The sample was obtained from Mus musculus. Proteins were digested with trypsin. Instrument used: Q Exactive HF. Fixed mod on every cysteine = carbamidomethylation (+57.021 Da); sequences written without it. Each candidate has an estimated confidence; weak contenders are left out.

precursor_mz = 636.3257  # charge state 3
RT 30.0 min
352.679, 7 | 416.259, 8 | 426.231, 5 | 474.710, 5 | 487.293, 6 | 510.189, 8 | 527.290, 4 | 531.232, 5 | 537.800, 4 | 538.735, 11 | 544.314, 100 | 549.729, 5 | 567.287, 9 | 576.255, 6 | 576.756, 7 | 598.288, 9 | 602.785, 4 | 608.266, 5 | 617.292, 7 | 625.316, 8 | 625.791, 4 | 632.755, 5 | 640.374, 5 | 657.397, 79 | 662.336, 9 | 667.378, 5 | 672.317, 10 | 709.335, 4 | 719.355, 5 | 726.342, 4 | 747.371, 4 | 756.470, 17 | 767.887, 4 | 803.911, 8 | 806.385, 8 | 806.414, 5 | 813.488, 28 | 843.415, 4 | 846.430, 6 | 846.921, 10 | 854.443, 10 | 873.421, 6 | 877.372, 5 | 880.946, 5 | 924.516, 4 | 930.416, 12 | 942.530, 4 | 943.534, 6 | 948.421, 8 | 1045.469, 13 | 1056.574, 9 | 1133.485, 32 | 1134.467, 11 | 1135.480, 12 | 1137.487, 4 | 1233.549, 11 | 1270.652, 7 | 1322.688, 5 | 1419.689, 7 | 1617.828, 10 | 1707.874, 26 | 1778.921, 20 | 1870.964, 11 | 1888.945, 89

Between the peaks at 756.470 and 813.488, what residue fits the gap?
The step is 57.018; glycine (G) has residue mass 57.021 and matches it.

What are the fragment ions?
mz,ion
416.259,y3+
487.293,y4+
544.314,y5+
657.397,y6+
756.470,y7+
813.488,y8+
942.530,y9+
1056.574,y10+
1322.688,y12+
803.911,y15++
1707.874,y16+
854.443,y16++
1778.921,y17+
576.255,b11++
625.791,b12++
527.290,y5-NH3+
640.374,y6-NH3+
924.516,y9-H2O+
1419.689,y13-NH3+
880.946,y17-H2O++
567.287,b6-H2O+
352.679,b7-H2O++
948.421,b9-NH3+
474.710,b9-NH3++
538.735,b10-H2O++
1133.485,b11-H2O+
1134.467,b11-NH3+
1233.549,b12-NH3+
510.189,int(HENE)
576.756,b11++ 13C

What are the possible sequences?
QATGINHENEGVLGAIQR [99%]

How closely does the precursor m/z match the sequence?
The calculated value is m/z 636.3292, and the resulting error is -5.5 ppm.

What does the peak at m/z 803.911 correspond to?
The signal at m/z 803.911 is annotated y15++: the last 15 residues (GINHENEGVLGAIQR), charge 2+.